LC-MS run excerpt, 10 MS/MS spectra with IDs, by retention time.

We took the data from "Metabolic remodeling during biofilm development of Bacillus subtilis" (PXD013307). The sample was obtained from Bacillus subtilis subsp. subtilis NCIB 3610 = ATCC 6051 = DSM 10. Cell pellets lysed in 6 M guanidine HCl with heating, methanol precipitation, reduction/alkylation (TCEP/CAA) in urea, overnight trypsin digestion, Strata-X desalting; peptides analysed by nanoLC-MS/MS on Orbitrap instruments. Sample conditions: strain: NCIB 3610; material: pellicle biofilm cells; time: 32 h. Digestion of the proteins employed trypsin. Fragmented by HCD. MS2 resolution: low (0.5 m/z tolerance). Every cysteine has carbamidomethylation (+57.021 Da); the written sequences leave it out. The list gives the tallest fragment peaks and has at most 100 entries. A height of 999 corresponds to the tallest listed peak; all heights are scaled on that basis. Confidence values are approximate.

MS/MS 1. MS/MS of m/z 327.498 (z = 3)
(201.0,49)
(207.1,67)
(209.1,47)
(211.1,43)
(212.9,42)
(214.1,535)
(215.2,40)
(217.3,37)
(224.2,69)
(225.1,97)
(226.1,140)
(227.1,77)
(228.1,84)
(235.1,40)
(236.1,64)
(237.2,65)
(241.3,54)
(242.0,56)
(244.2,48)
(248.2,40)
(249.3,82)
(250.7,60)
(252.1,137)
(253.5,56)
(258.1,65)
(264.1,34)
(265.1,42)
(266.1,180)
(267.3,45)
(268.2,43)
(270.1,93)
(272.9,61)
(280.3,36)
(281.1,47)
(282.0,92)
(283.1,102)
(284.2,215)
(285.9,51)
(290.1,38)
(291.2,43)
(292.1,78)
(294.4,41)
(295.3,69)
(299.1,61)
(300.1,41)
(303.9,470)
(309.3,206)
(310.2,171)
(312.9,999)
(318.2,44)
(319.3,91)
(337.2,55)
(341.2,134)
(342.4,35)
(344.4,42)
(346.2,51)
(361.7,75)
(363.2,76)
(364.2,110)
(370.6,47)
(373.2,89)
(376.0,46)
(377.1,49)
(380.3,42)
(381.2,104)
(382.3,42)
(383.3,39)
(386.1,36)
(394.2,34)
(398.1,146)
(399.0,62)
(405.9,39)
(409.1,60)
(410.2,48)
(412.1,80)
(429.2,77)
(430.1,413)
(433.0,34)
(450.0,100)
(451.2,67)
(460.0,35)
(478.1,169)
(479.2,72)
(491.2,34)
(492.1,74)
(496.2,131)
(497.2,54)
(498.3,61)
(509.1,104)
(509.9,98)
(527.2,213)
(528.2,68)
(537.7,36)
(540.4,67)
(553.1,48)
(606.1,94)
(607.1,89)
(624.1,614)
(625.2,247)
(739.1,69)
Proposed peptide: AVADPENHK, probability 0.98
Molecular formula: C41H65N13O15
Protein match: L-glutamine--4-(methylsulfanyl)-2-oxobutanoate aminotransferase (mtnE, O31665)
Ions assigned:
ion	m/z
a3	214.1
b3	242.0
y2-H2O	266.1
y2	284.2
y8+++ or y5-H2O++	303.9
y5++	312.9
y3-NH3	381.2
y3	398.1
y4	527.2
y4 iso1	528.2
y5	624.1
y5 iso1	625.2

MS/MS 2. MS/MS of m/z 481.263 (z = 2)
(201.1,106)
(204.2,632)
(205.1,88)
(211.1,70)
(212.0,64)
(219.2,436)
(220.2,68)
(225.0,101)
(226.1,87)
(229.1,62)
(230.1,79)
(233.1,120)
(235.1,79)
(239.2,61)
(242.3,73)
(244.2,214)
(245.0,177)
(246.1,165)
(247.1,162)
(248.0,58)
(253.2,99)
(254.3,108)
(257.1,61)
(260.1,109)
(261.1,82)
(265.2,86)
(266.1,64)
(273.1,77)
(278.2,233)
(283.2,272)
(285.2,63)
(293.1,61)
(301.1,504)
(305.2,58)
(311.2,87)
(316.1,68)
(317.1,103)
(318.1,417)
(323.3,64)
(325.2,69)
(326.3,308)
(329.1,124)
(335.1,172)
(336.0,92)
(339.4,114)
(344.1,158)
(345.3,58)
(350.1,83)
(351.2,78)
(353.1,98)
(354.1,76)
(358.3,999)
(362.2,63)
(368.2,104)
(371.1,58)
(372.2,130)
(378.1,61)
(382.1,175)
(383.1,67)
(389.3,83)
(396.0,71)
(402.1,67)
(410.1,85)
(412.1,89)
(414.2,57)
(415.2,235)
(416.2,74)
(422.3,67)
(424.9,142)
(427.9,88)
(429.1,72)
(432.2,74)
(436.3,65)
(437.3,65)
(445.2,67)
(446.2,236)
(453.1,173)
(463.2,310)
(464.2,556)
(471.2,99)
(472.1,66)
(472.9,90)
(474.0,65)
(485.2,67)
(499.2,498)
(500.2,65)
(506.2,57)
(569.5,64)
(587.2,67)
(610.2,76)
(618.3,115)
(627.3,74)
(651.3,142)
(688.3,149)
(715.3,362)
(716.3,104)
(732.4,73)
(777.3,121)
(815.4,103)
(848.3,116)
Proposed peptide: VFPM(+15.99)VAPGK, probability 0.99
Molecular formula: C45H72N10O11S
Protein match: Acetolactate synthase large subunit (ilvB, P37251)
Ions assigned:
ion	m/z
y2	204.2
a2	219.2
b2-H2O	229.1
b2	247.1
y3-H2O	283.2
y3	301.1
a3	316.1
b3	344.1
y7++	358.3
y4	372.2
y5	471.2
y6	618.3
y7	715.3
y7 iso1	716.3
b8	815.4

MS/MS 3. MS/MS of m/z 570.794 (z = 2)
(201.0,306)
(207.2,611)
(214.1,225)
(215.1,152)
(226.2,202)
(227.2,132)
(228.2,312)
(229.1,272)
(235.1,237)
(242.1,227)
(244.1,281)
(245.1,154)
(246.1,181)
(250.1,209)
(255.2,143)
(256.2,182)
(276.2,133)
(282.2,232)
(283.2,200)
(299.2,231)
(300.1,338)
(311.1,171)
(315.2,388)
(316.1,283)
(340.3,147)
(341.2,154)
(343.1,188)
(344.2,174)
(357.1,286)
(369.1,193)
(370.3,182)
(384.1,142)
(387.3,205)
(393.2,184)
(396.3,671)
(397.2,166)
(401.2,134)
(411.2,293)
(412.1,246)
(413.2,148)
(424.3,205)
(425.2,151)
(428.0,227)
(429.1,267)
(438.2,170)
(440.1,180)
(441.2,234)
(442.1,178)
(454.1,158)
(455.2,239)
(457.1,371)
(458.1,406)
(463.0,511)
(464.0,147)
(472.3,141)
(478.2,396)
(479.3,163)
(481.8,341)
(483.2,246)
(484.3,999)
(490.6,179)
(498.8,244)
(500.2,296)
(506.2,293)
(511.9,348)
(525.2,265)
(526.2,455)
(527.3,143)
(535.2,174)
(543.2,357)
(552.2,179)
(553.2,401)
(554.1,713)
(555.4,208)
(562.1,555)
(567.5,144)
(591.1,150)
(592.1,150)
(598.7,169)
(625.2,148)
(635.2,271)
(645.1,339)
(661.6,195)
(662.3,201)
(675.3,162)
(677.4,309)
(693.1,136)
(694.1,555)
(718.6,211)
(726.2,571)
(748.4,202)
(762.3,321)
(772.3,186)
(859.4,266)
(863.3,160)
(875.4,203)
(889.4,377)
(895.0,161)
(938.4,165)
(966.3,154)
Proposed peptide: SFDREIFAR, probability 0.90
Molecular formula: C51H77N15O15
Protein match: SPbeta prophage-derived uncharacterized protein YopJ (yopJ, O31928)
Ions assigned:
ion	m/z
a2	207.2
y2-H2O	228.2
b2	235.1
y2	246.1
y3	393.2
y6++	396.3
y4 or b4	506.2
parent-H2O++	562.1
b5 or y5	635.2
b6	748.4
b8	966.3

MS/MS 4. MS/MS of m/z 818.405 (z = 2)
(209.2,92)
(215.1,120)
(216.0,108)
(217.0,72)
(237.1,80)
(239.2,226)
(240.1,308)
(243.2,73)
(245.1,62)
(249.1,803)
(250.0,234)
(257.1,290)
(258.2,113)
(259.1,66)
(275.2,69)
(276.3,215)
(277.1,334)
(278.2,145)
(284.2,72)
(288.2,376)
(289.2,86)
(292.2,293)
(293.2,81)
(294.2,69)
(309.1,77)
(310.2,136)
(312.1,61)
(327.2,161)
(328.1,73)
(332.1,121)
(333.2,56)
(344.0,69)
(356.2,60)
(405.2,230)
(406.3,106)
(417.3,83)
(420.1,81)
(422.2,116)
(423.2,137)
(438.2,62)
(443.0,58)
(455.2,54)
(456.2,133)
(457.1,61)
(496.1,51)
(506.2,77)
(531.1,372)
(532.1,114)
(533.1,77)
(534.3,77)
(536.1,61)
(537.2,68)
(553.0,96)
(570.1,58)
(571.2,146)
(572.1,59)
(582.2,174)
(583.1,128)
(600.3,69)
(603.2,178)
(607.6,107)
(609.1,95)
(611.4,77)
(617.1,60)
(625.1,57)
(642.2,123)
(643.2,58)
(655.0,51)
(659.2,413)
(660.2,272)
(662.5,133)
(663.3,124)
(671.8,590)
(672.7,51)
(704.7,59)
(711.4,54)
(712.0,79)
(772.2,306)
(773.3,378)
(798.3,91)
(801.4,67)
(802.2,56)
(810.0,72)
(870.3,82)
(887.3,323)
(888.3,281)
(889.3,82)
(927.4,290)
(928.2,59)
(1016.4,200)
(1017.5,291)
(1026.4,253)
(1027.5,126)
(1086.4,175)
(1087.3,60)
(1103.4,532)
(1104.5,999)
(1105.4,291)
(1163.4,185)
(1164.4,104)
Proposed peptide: LYQQSEDIQNELR, probability 0.99
Molecular formula: C69H110N20O26
Protein match: Sporulation protein YpeB (ypeB, P38490)
Ions assigned:
ion	m/z
a2	249.1
b2	277.1
y2	288.2
b3	405.2
y4	531.1
y4 iso1	532.1
b5-NH3	603.2
y5-NH3	642.2
y5-NH3 iso1	643.2
y5	659.2
y6	772.2
y7-NH3	870.3
y7	887.3
y8	1016.4
y9-NH3	1086.4
y9-NH3 iso1	1087.3
y9	1103.4

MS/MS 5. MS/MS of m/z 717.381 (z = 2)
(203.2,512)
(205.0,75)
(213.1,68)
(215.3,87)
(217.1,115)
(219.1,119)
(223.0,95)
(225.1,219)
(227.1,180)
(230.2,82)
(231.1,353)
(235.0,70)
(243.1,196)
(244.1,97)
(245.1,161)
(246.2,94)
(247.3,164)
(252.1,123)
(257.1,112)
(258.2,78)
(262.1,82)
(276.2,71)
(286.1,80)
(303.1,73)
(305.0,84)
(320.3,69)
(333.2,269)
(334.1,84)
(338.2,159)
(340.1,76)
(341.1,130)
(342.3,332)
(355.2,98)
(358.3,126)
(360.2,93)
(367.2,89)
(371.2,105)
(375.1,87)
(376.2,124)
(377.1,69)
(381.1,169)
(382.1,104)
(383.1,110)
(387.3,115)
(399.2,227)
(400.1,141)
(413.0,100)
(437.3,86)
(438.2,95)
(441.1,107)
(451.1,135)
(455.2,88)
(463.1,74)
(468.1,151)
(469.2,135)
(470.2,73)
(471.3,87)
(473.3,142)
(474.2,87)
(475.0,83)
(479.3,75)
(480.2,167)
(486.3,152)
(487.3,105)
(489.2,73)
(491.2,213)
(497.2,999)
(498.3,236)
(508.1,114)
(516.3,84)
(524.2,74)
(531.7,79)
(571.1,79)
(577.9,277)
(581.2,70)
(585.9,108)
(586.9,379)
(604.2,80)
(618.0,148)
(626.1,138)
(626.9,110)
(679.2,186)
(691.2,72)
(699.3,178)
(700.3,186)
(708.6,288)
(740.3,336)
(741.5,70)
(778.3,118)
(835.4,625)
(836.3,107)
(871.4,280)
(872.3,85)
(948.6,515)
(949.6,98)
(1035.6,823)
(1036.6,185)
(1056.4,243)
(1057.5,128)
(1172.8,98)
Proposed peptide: FNHSLGVYEIVR, probability 0.99
Molecular formula: C66H100N18O18
Protein match: Uncharacterized protein YwfO (ywfO, P39651)
Ions assigned:
ion	m/z
b2-NH3	245.1
b2	262.1
a3	371.2
b3-H2O	381.1
y3	387.3
b3	399.2
b4	486.3
y4	516.3
y10++	586.9
parent-H2O++	708.6
y7	835.4
y7 iso1	836.3
y8	948.6
y8 iso1	949.6
y9	1035.6
y9 iso1	1036.6

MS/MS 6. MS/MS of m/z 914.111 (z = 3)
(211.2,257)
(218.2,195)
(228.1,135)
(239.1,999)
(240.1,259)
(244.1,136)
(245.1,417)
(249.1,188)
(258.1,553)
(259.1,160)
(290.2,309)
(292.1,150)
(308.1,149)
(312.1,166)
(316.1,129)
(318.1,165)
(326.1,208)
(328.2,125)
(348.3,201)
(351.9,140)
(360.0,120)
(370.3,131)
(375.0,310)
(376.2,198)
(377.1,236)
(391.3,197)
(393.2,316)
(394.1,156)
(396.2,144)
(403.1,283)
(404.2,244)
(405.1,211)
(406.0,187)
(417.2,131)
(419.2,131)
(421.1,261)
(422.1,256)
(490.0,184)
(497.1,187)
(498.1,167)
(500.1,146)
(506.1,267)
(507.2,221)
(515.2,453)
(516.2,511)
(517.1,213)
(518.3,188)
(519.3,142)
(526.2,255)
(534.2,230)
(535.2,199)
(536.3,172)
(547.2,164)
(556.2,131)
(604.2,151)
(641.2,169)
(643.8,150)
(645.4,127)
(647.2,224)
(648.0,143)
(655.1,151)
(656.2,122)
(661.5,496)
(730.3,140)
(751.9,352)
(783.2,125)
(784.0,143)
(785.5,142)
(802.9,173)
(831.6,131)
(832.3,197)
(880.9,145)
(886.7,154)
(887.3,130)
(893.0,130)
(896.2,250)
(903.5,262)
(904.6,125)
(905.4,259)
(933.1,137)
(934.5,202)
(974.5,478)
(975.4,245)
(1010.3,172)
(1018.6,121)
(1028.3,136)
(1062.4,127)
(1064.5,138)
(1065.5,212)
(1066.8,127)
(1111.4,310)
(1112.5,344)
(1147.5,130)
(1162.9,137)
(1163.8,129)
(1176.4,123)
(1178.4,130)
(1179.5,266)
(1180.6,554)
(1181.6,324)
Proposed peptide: HTITTSGSNEFPM(+15.99)PLHATFELTHR, probability 0.99
Molecular formula: C120H182N34O38S
Protein match: Antilisterial bacteriocin subtilosin biosynthesis protein AlbA (albA, P71011)
Ions assigned:
ion	m/z
b2	239.1
y2	312.1
b8++	393.2
b10++	515.2
y4	526.2
b6	641.2
y11++	661.5
y7	903.5
y7 iso1	904.6
y8	974.5
y8 iso1	975.4
y9	1111.4

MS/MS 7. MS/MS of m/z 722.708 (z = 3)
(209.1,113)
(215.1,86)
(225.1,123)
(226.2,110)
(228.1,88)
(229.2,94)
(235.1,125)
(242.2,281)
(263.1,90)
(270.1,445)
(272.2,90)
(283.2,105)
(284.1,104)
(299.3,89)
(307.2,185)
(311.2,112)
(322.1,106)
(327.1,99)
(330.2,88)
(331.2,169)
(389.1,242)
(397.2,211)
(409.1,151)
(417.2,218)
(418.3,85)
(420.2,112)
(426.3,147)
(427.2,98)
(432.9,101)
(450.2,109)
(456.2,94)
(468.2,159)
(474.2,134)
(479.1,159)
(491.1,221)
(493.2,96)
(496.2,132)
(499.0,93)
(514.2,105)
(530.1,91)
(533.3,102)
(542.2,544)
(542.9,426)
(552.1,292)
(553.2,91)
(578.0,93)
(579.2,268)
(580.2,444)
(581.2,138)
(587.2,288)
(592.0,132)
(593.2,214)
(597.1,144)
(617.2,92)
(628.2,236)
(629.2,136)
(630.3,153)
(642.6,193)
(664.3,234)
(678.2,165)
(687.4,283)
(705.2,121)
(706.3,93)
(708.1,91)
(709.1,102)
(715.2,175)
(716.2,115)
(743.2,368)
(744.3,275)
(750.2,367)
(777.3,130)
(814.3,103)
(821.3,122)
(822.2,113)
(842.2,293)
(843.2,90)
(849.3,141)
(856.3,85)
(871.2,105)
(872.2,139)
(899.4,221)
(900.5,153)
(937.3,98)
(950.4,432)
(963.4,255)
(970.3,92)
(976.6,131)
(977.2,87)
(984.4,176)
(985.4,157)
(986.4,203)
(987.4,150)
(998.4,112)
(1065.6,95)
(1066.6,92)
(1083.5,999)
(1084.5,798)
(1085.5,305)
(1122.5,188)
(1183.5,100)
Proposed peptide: IKPGDFYYVPSGTLHALCK, probability 0.99
Molecular formula: C101H152N24O27S
Protein match: Putative mannose-6-phosphate isomerase YvyI (yvyI, P39841)
Ions assigned:
ion	m/z
b2-NH3	225.1
b2	242.2
y2	307.2
a3	311.2
b3-NH3	322.1
y3	420.2
y4-NH3	474.2
y4	491.1
b5-H2O or b8++	493.2
y10++ or b9++	542.2
y11++	592.0
y5	628.2
b7	821.3
y8	899.4
y8 iso1	900.5
b8	984.4
y9	986.4
y9 iso1	987.4
y10 or b9	1083.5

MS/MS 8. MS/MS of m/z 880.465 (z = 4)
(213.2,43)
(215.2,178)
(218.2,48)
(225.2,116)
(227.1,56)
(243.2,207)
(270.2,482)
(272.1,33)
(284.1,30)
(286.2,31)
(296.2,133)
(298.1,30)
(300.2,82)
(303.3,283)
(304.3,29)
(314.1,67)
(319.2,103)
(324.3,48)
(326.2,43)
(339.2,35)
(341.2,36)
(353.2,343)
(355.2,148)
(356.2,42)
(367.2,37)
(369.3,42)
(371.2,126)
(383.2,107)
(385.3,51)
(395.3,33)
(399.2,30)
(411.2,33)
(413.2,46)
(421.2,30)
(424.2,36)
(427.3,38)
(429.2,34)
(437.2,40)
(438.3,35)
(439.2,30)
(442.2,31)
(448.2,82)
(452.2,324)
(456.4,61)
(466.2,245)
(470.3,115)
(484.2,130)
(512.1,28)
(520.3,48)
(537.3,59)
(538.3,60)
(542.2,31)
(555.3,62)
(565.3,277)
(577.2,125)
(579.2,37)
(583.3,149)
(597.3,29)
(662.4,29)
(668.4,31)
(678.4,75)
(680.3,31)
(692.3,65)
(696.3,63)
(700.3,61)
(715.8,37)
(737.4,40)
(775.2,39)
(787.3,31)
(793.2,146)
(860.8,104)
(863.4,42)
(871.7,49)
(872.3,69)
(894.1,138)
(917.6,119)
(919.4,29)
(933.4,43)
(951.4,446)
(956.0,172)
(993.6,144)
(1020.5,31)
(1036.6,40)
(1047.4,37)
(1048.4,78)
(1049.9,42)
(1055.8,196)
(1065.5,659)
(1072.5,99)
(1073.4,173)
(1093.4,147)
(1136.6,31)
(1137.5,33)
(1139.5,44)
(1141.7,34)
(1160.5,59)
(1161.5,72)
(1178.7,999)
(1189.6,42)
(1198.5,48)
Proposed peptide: IELGEIDAVLANHPHIEQAAVVVREDQPGDKR, probability 0.99
Molecular formula: C152H248N46O50
Protein match: Dimodular nonribosomal peptide synthase (dhbF, P45745)
Ions assigned:
ion	m/z
a2	215.2
b2-H2O	225.2
b2	243.2
y2	303.3
b4	413.2
b5	542.2
y6	700.3
y23+++	860.8
b17-H2O++ or y25+++	917.6
y17++ or y26+++	956.0
y19++	1072.5

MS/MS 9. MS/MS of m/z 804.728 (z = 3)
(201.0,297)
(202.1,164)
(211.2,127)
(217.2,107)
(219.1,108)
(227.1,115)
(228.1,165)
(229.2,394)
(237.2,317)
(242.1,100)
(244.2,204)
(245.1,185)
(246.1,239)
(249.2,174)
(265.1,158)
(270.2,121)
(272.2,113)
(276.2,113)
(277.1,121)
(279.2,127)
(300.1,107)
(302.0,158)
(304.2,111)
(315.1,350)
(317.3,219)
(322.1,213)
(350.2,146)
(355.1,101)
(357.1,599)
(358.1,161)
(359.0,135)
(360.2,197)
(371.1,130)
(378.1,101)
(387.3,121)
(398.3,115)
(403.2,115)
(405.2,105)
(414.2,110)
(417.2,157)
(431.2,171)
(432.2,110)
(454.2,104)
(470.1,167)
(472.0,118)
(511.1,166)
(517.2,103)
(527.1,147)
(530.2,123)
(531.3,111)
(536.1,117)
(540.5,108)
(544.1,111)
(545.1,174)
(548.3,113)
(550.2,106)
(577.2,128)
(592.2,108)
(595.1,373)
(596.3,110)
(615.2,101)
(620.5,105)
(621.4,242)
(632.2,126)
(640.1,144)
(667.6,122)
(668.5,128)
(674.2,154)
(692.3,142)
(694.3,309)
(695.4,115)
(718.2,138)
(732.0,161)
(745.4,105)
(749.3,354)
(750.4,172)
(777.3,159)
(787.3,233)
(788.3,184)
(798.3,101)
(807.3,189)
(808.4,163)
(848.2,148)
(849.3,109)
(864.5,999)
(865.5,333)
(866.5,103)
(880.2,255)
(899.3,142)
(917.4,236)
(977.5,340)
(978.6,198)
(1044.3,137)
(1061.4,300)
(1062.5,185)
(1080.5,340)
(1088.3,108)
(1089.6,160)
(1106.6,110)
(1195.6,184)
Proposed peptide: TYGMTFGGTYPMQIGLVYDAVK, probability 0.99
Molecular formula: C111H166N24O32S2
Protein match: Choline-binding protein (opuBC, Q45462)
Ions assigned:
ion	m/z
y2-H2O	228.1
a2	237.2
y2	246.1
b2	265.1
y3	317.3
b3	322.1
y5	595.1
y5 iso1	596.3
y12++	667.6
y6	694.3
y6 iso1	695.4
y13++	749.3
y7	807.3
y8	864.5
y8 iso1	865.5
y9	977.5
y9 iso1	978.6
b10-H2O	1061.4
b10-H2O iso1	1062.5

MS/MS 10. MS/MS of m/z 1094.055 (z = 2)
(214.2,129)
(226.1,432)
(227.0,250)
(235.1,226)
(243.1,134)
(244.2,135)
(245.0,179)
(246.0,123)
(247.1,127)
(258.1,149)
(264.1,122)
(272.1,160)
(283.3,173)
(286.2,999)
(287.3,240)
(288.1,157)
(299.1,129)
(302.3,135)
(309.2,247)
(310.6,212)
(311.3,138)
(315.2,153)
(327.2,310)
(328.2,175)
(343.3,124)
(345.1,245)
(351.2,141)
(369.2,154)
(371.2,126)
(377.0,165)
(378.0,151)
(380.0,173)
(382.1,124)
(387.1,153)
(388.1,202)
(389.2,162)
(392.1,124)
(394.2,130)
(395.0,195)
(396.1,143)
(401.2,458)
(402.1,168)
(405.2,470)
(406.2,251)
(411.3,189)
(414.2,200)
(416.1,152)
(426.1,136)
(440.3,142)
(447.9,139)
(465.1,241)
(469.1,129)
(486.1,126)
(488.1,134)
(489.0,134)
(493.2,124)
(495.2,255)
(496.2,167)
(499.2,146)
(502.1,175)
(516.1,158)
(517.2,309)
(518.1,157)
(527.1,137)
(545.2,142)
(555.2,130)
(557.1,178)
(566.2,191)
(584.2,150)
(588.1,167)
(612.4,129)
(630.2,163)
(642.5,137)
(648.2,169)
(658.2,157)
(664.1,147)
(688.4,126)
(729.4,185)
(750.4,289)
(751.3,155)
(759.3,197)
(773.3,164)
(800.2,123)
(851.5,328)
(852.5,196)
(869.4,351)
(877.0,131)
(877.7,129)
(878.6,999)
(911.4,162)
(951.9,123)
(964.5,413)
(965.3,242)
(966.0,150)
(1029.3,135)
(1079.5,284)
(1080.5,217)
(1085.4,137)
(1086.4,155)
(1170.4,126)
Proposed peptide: IGDFPGATSVYDLTSFDLIR, probability 0.99
Molecular formula: C100H151N23O32
Protein match: Bifunctional homocysteine S-methyltransferase/5,10-methylenetetrahydrofolate reductase (yitJ, O06745)
Ions assigned:
ion	m/z
a3	258.1
b3	286.2
y3	401.2
y3 iso1	402.1
a4	405.2
y4-NH3	499.2
y6	750.4
y6 iso1	751.3
b8	759.3
y7	851.5
y7 iso1	852.5
y8	964.5
y8 iso1	965.3
y9	1079.5
y9 iso1	1080.5